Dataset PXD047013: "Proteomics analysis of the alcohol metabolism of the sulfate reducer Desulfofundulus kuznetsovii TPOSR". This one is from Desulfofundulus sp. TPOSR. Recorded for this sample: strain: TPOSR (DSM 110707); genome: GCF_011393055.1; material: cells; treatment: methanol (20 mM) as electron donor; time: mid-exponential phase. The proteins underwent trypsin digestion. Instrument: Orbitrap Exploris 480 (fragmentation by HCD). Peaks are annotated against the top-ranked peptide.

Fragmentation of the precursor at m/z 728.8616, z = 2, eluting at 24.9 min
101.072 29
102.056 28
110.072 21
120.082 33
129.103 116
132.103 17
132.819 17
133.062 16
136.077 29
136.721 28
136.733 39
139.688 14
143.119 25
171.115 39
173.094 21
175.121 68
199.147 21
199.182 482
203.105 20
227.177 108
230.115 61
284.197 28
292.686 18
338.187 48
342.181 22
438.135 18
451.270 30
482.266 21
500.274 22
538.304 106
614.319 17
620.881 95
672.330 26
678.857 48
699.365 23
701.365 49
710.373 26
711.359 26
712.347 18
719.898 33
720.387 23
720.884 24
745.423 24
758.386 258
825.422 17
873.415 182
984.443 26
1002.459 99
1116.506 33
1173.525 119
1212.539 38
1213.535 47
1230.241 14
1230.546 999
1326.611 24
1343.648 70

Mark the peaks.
{"175.121": "y1 +R", "338.187": "y2 +Y", "451.270": "y3 +I", "538.304": "y4 +S", "701.365": "y5 +Y", "758.386": "y6 +G", "873.415": "y7 +D", "1002.459": "y8 +E", "1116.506": "y9 +N", "1173.525": "y10 +G", "1230.546": "y11 +G", "1343.648": "y12 +I", "672.330": "y12++", "227.177": "b2 +II", "284.197": "b3 +G", "984.443": "y8-H2O", "1212.539": "y11-H2O", "1213.535": "y11-NH3", "1326.611": "y12-NH3", "199.182": "a2", "143.119": "internal IG-CO", "171.115": "internal IG", "342.181": "internal IGGN", "102.056": "E immonium", "136.077": "Y immonium"}

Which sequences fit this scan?
IIGGNEDGYSIYR
Match confidence: very high
Alternative assignments: none found

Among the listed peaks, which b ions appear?
b2 and b3.

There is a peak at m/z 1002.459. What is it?
For m/z 1002.459, the assignment is y8: the last 8 residues (EDGYSIYR), charge 1+.

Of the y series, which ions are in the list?
y1, y2, y3, y4, y5, y6, y7, y8, y9, y10, y11 and y12.